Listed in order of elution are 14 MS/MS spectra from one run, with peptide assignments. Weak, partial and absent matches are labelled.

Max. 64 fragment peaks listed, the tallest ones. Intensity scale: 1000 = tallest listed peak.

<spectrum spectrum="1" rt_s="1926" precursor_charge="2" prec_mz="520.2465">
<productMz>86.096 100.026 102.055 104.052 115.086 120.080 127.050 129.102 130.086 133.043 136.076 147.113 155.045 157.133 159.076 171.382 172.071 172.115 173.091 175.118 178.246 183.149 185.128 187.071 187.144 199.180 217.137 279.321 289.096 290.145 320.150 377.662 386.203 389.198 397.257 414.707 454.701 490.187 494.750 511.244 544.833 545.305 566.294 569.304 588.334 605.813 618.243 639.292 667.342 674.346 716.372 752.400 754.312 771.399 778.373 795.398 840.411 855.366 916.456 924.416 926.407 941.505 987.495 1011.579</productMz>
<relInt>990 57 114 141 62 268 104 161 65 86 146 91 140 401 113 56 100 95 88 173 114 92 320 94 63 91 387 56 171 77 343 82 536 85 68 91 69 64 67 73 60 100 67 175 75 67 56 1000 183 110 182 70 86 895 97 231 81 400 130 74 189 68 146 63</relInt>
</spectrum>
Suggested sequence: IATDP[Oxidation]FM[Oxidation]GR, probability 65%
Peak identities:
y1: 175.118
y5: 639.292
y5^2: 320.150
y6: 754.312
y6^2: 377.662
y7: 855.366
y8: 926.407
b2: 185.128
y8-18^2: 454.701
a2: 157.133
precursor-18^2: 511.244
internal AT: 173.091
imm. L/I: 86.096
imm. M: 104.052
imm. F: 120.080

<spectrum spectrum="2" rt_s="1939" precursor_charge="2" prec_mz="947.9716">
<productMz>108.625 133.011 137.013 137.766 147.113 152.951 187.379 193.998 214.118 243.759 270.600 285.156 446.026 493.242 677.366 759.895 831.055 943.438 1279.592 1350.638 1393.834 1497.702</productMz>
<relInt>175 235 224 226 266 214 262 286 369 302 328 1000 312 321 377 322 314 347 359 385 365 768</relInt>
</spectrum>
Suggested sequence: VNAIFAATSEDGTKN[Deamidated]EVK, probability 70%
Peak identities:
y1: 147.113
y12: 1279.592
y13: 1350.638
y14: 1497.702
b2: 214.118
b3: 285.156

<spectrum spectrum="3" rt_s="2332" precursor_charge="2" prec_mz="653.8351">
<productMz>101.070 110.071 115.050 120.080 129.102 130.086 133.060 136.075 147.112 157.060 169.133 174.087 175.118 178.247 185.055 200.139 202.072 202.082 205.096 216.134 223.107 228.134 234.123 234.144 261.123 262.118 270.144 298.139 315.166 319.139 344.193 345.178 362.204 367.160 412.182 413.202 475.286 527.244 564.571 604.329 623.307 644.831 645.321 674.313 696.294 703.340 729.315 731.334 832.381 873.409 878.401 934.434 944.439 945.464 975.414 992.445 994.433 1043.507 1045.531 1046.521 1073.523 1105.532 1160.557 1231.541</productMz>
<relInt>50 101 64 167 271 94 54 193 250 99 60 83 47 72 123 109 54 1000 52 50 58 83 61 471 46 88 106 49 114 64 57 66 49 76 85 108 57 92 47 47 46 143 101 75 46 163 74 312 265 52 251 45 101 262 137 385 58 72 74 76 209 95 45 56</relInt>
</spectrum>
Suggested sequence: [Acetyl]-RFELDELQSK, probability 65%
Peak identities:
y1: 147.112
y2: 234.144
y3: 362.204
y4: 475.286
y5: 604.329
b5: 703.340
b6: 832.381
b7: 945.464
b8: 1073.523
b9: 1160.557
y1-18: 129.102
y1-17: 130.086
y2-18: 216.134
y3-18: 344.193
y3-17: 345.178
a8: 1045.531
precursor-18^2: 644.831
precursor-17^2: 645.321
imm. Q: 101.070
imm. F: 120.080

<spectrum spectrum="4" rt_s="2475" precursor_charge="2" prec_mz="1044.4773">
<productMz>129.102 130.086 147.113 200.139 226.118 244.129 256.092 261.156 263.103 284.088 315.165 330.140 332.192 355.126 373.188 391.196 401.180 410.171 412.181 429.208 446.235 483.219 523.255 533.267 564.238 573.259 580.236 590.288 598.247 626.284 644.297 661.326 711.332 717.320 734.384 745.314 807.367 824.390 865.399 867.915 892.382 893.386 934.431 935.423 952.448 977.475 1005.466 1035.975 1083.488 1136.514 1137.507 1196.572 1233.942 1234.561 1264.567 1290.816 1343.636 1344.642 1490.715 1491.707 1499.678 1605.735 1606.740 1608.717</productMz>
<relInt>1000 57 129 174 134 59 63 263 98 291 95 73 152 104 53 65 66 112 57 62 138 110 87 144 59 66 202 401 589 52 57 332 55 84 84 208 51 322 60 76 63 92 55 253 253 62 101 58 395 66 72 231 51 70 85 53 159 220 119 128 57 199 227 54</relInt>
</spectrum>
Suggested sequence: D[Dehydrated]GEAKDFFLMQYAGSNANK, probability 60%; alternatively DGE[Dehydrated]AKDFFLMQYAGSNANK, probability 30%
The doubt is over which residue is modified.
Peak identities (best match):
y1: 147.113
y2: 261.156
y3: 332.192
y4: 446.235
y5: 533.267
y6: 590.288
y7: 661.326
y8: 824.390
y9: 952.448
y10: 1083.488
y11: 1196.572
y12: 1343.636
y13: 1490.715
y14: 1605.735
b3: 284.088
b4: 355.126
b5: 483.219
b6: 598.247
b7: 745.314
b8: 892.382
b9: 1005.466
b10: 1136.514
b11: 1264.567
y1-18: 129.102
y1-17: 130.086
y2-17: 244.129
y3-17: 315.165
y4-17: 429.208
y6-17: 573.259
y7-17: 644.297
y8-17: 807.367
y9-18: 934.431
y9-17: 935.423
b6-18: 580.236
a3: 256.092
a7: 717.320
a9: 977.475
internal AK: 200.139
internal DF: 263.103
internal AGSN: 330.140
internal LMQ: 373.188
internal KDF: 391.196
internal DFF: 410.171
internal DFFL: 523.255
y12 M+1: 1344.642
y13 M+1: 1491.707
y14 M+1: 1606.740

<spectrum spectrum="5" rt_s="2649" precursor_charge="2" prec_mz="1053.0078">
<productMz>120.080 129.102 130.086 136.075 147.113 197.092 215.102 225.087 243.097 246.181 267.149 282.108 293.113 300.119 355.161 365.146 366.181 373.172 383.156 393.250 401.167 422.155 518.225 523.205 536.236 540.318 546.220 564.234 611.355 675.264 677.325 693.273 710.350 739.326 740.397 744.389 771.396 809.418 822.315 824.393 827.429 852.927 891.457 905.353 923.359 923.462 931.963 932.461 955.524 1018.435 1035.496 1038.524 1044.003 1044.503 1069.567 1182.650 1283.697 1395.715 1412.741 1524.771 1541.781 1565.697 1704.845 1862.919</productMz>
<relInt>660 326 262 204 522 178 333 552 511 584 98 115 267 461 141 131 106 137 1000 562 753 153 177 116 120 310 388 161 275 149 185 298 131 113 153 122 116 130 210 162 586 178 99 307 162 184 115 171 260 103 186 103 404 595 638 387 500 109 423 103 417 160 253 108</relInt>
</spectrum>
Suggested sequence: [Acetyl]-AEGTYEETLNKSEAFFVK, probability 90%
Precursor mass error: +0.5 ppm
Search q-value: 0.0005
Stretches of unproven order: A1-E2
Peak identities:
y1: 147.113
y2: 246.181
y3: 393.250
y4: 540.318
y5: 611.355
y6: 740.397
y7: 827.429
y8: 955.524
y9: 1069.567
y10: 1182.650
y11: 1283.697
y12: 1412.741
y13: 1541.781
y13^2: 771.396
y14: 1704.845
y14^2: 852.927
y16: 1862.919
y16^2: 931.963
b2: 243.097
b3: 300.119
b4: 401.167
b5: 564.234
b6: 693.273
b7: 822.315
b8: 923.359
b14: 1565.697
y1-18: 129.102
y1-17: 130.086
y7-18: 809.418
y12-17: 1395.715
b2-18: 225.087
b3-18: 282.108
b4-18: 383.156
b5-18: 546.220
b6-18: 675.264
b8-18: 905.353
b9-18: 1018.435
b13-17^2: 739.326
a2: 215.102
a4: 373.172
a5: 536.236
precursor-18^2: 1044.003
precursor-17^2: 1044.503
internal YE: 293.113
internal AFF: 366.181
internal YEE: 422.155
internal TYEE: 523.205
imm. F: 120.080
imm. Y: 136.075
y16^2 M+1: 932.461

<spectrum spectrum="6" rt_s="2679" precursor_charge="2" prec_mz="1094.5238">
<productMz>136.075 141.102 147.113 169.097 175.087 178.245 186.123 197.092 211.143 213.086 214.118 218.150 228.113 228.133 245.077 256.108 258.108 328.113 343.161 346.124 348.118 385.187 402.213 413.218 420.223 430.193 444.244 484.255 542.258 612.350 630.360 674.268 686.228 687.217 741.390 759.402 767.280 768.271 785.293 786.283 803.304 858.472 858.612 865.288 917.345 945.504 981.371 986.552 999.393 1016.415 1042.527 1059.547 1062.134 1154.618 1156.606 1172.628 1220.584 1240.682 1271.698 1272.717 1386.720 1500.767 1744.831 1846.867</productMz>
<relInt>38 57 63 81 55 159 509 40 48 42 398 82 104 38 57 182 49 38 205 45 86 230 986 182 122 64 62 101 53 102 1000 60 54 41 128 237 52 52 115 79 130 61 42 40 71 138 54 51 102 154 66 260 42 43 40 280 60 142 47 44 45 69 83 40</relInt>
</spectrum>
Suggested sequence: NVETDEDNVINSVEPLW[Oxidation]AK, probability 90%
Precursor mass error: -0.1 ppm
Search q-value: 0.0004
Stretches of unproven order: N1-V2, D5-E6, P15-L16
Peak identities:
y1: 147.113
y2: 218.150
y3: 420.223
y5: 630.360
y6: 759.402
y7: 858.472
y8: 945.504
y9: 1059.547
y10: 1172.628
y11: 1271.698
y13: 1500.767
y15: 1744.831
b2: 214.118
b3: 343.161
b7: 803.304
b8: 917.345
b9: 1016.415
y3-18: 402.213
y6-18: 741.390
y9-17: 1042.527
y10-18: 1154.618
b2-17: 197.092
b7-18: 785.293
b7-17: 786.283
b9-17: 999.393
a2: 186.123
internal PL: 211.143
internal IN: 228.133
internal DE: 245.077
internal ETD-18: 328.113
internal ETD: 346.124
internal PLW[Oxidation]: 413.218
internal NSVE: 430.193
internal PLW[Oxidation]A: 484.255
internal EPLW[Oxidation]: 542.258

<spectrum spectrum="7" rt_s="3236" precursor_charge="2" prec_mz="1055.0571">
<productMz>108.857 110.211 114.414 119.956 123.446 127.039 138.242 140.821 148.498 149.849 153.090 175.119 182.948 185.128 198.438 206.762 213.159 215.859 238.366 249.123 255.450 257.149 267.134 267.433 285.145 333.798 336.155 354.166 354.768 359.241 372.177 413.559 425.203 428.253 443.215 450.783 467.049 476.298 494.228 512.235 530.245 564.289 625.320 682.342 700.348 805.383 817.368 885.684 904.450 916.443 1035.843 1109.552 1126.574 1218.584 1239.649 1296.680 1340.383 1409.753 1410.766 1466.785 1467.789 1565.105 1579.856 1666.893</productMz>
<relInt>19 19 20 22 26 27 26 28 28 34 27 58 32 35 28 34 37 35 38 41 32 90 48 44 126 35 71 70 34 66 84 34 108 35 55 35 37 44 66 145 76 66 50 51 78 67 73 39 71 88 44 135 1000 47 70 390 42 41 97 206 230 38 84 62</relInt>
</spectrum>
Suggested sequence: [Acetyl]-EISASLGLGIPIVNNYNHR, probability 80%
Peak identities:
y1: 175.119
y6: 817.368
y7: 916.443
y9: 1126.574
y10: 1239.649
y11: 1296.680
y12: 1409.753
y13: 1466.785
y14: 1579.856
y15: 1666.893
b2: 285.145
b3: 372.177
b4: 443.215
b5: 530.245
b7: 700.348
y9-17: 1109.552
b2-18: 267.134
b3-18: 354.166
b4-18: 425.203
b5-18: 512.235
b6-18: 625.320
b7-18: 682.342
a2: 257.149
internal IV: 213.159
y13 M+1: 1467.789

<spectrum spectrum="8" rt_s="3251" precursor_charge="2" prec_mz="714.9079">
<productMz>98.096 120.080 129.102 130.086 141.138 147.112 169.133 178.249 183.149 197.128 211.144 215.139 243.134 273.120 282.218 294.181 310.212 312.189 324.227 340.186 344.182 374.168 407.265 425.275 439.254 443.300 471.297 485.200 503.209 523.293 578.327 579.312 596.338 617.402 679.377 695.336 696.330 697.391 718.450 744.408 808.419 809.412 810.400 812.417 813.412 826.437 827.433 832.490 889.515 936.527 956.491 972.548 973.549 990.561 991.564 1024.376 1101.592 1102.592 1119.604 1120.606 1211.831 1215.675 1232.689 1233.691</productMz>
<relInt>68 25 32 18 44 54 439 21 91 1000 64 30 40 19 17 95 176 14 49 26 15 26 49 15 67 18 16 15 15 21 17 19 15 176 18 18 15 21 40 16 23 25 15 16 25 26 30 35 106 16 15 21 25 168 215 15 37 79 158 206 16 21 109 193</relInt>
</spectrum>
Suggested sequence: [Delta:H(2)C(2)]-VAIETGNTPLLFK, probability 85%
Precursor mass error: -0.8 ppm
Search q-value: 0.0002
Stretches of unproven order: V1-A2, P9-L10
Peak identities:
y1: 147.112
y2: 294.181
y3: 407.265
y5: 617.402
y6: 718.450
y7: 832.490
y8: 889.515
y9: 990.561
y10: 1119.604
y11: 1232.689
b2: 197.128
b3: 310.212
b4: 439.254
b8: 812.417
y1-18: 129.102
y1-17: 130.086
y9-18: 972.548
y10-18: 1101.592
b6-18: 579.312
a1: 98.096
a2: 169.133
a3: 282.218
internal PL-28: 183.149
internal PL: 211.144
internal IE-28: 215.139
internal IE: 243.134
internal TGN: 273.120
internal TPL: 312.189
internal PLL: 324.227
internal IET: 344.182
internal TGNT: 374.168
internal TPLL: 425.275
internal PLLF: 471.297
imm. F: 120.080
y9-18 M+1: 973.549
y10 M+1: 1120.606

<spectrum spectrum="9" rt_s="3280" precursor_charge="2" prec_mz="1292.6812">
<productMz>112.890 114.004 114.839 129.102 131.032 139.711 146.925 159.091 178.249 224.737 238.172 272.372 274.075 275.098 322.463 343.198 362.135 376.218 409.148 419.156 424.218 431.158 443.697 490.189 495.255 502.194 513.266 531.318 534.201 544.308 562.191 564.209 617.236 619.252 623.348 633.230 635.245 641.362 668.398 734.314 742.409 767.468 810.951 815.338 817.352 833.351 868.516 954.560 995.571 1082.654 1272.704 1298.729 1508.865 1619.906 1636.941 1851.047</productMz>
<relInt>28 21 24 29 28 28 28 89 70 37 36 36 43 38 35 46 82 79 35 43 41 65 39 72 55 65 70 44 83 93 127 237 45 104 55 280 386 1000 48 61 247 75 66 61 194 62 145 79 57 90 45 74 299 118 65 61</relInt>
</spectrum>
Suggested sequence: [Acetyl]-YGDWAVTIQPLTDKLVTPPASAAK, probability 85%
Precursor mass error: -4.1 ppm
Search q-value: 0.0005
Stretches of unproven order: Y1-W4, T7-Q9, P10-L11, T12-D13, L15-V16, P19-A20, S21-K24
Peak identities:
y4: 376.218
y6: 544.308
y7: 641.362
y8: 742.409
y10: 954.560
y11: 1082.654
y13: 1298.729
y15: 1508.865
y18: 1851.047
b4: 564.209
b5: 635.245
b6: 734.314
y1-18: 129.102
y7-18: 623.348
y16-17: 1619.906
b5-18: 617.236
b7-18: 817.352
internal TIQ: 343.198
internal PPASA: 424.218
internal PPASAA: 495.255
internal PLTDKL: 668.398
imm. W: 159.091

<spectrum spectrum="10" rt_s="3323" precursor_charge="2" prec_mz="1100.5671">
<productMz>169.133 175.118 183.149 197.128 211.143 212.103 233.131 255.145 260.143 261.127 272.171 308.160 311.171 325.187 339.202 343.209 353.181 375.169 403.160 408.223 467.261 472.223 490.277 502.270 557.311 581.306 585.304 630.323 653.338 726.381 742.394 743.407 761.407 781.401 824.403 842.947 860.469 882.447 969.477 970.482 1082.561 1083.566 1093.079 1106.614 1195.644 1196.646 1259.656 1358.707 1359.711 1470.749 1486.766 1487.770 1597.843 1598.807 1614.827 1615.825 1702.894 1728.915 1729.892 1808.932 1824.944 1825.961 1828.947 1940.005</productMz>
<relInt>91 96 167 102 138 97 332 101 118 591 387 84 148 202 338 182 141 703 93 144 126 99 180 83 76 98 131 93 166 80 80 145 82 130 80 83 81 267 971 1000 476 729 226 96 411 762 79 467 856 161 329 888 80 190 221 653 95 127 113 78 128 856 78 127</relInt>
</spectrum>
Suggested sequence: M[Oxidation]INPLQQYLISTQYFAPR via the M+1 peak, probability 95%
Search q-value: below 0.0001
Stretches of unproven order: M1-I2
Peak identities:
y1: 175.118
y2: 272.171
y3: 343.209
y4: 490.277
y5: 653.338
y6: 781.401
y7: 882.447
y8: 969.477
y9: 1082.561
y10: 1195.644
y11: 1358.707
y12: 1486.766
y13: 1614.827
b2: 261.127
b3: 375.169
b4: 472.223
b5: 585.304
y2-17: 255.145
b2-64: 197.128
b3-64: 311.171
b4-64: 408.223
b7-17: 824.403
a2: 233.131
a5: 557.311
internal INP: 325.187
internal PLQ: 339.202
internal PLQQ: 467.261
internal PLQQY: 630.323
internal PLQQYL: 743.407
y8 M+1: 970.482
y9 M+1: 1083.566
y10 M+1: 1196.646
y11 M+1: 1359.711
y12 M+1: 1487.770
y13 M+1: 1615.825

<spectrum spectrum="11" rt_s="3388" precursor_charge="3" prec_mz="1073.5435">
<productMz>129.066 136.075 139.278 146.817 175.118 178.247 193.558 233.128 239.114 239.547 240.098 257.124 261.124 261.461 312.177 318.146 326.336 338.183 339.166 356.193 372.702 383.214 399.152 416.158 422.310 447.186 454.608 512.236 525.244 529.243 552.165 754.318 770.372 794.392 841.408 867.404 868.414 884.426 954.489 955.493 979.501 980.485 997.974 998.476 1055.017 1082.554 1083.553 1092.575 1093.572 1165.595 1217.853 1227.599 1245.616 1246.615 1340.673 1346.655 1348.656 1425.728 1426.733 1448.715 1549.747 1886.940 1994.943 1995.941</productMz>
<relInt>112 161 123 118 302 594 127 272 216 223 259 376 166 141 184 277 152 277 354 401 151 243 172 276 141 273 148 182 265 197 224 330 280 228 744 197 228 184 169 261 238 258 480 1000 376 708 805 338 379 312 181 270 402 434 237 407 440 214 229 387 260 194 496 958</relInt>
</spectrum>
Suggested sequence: QQVWNDLLLIPYGETTTYGALAQQMAHR via the M+1 peak, probability 90%
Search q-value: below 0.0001
Stretches of unproven order: W4-L7, P11-T16, G19-A20, Q23-M25
Peak identities:
y1: 175.118
y2: 312.177
y3: 383.214
y6: 770.372
y7: 841.408
y8: 954.489
y10: 1082.554
y11: 1245.616
y12: 1346.655
y18: 1994.943
y18^2: 997.974
b2: 257.124
b3: 356.193
b7: 884.426
b2-18: 239.114
b2-17: 240.098
b3-18: 338.183
b3-17: 339.166
b4-17: 525.244
b6-17: 754.318
b7-17: 867.404
b8-18: 979.501
b8-17: 980.485
b9-18: 1092.575
b9-17: 1093.572
internal GA: 129.066
internal PY-28: 233.128
internal PY: 261.124
internal PYG: 318.146
internal WND: 416.158
internal PYGE: 447.186
internal WNDL: 529.243
imm. Y: 136.075
b7-17 M+1: 868.414
y8 M+1: 955.493
y18^2 M+1: 998.476
y10 M+1: 1083.553
y11 M+1: 1246.615
y18 M+1: 1995.941

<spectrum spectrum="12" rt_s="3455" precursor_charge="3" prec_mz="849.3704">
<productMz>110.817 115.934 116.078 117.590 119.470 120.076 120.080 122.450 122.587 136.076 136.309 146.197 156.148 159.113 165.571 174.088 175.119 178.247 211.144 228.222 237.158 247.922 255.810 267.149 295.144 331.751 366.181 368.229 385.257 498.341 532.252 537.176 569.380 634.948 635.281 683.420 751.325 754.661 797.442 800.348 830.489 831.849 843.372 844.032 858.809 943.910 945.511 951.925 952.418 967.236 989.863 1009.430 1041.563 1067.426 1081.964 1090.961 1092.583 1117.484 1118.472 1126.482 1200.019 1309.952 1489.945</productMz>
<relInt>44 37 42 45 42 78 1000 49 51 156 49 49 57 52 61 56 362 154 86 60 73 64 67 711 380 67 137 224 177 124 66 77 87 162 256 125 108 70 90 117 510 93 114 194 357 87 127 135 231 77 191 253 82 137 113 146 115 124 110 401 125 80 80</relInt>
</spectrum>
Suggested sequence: unidentified

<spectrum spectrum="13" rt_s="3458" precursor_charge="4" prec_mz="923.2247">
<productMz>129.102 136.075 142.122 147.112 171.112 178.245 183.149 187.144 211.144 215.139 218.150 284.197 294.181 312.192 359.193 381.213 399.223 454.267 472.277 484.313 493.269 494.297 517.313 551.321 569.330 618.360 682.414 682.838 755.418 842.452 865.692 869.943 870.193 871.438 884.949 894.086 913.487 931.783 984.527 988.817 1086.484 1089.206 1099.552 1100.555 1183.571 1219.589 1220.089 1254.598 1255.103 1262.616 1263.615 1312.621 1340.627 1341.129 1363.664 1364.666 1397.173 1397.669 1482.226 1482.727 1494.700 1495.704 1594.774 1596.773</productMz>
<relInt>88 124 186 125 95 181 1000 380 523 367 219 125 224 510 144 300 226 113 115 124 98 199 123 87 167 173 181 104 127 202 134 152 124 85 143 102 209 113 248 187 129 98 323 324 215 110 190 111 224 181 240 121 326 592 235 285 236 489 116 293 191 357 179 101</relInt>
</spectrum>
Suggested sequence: LTPITSIGIIGDAAGGWDKDIVMTYDAASHTWIAK via the M+2 peak, probability 90%
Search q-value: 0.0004
Stretches of unproven order: L1-T2, I4-V22, W32-I33
Peak identities:
y1: 147.112
y2: 218.150
y4: 517.313
y5: 618.360
y6: 755.418
y7: 842.452
y8: 913.487
y9: 984.527
y10: 1099.552
y11: 1262.616
y12: 1363.664
y13: 1494.700
b2: 215.139
b3: 312.192
y1-18: 129.102
b3-18: 294.181
a2: 187.144
a3: 284.197
internal TSIG: 359.193
internal PITS: 399.223
internal PITSIG: 569.330
imm. Y: 136.075
y10 M+1: 1100.555
y11 M+1: 1263.615
y12 M+1: 1364.666
y13 M+1: 1495.704

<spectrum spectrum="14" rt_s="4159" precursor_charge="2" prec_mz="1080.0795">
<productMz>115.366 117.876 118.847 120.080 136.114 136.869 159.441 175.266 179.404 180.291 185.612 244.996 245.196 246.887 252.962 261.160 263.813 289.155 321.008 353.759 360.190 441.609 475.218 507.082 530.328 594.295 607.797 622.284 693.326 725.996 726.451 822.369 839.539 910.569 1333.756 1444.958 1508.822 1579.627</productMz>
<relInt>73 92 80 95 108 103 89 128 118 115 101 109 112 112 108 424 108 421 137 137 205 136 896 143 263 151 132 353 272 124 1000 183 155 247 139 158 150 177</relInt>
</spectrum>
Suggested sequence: [Delta:H(2)C(2)]-VYADFAEQWLAIPVVQGVK, probability 90%
Precursor mass error: -0.8 ppm
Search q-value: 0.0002
Stretches of unproven order: V1-Y2, Q8-L10, P13-V14, V15-K19
Peak identities:
y5: 530.328
y7: 726.451
y8: 839.539
y9: 910.569
b2: 289.155
b3: 360.190
b4: 475.218
b5: 622.284
b6: 693.326
b7: 822.369
a2: 261.160
a5: 594.295
imm. F: 120.080

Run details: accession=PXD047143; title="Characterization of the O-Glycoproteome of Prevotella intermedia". Taxon: Prevotella intermedia ATCC 25611 = DSM 20706. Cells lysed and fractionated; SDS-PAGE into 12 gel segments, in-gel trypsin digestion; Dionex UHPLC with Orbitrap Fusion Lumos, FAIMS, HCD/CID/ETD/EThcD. Sample details: strain: ATCC 25611. The peptides come from proteins digested with trypsin. MS/MS acquired on Orbitrap Fusion Lumos.